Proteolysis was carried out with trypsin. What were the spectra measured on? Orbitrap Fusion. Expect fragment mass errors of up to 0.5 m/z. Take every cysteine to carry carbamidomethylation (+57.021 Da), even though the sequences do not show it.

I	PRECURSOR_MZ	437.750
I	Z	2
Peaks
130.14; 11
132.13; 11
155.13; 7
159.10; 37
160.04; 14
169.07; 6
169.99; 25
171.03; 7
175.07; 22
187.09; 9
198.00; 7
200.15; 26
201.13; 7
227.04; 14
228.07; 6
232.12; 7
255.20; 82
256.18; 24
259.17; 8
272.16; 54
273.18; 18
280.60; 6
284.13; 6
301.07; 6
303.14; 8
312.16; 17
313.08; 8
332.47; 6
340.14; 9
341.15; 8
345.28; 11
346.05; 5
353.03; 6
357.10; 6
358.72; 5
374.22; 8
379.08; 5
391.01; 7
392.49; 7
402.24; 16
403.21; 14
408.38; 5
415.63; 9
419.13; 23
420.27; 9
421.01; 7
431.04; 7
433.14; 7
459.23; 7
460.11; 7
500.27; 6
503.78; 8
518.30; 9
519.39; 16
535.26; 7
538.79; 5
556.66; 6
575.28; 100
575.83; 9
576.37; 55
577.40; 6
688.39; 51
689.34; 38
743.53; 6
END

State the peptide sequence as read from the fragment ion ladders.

The 2+ precursor ion, m/z 437.750, has neutral mass 873.485 Da.

y series, C-terminal end first, starting from the mass of water plus a proton (19.018):
y1 175.07: +156.05 = R
y3 419.13: +244.06 = a gap, perhaps D + E, or F + P, or L/I + M, or M(+15.99) + P
y4 518.30: +99.17 = V
y5 575.28: +56.98 = G
y6 688.39: +113.11 = L/I
MH+ exceeds the last y ion by 186.10, corresponding to W

Putting the steps together: WLGV{244.06}R. This is not a full sequence. Read L as L or I.

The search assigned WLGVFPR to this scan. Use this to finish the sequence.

The gap of 244.06 is FP, calculated 244.121.
Total: 873.486 Da calculated, 873.485 Da from the precursor.

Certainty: firm
Peak identities: 575.28 y5 | 272.16 y2 or a2 | 688.39 y6 | 419.13 y3 | 175.07 y1 | 402.24 y3-NH3 | 518.30 y4 | 357.10 b3 | 500.27 y4-H2O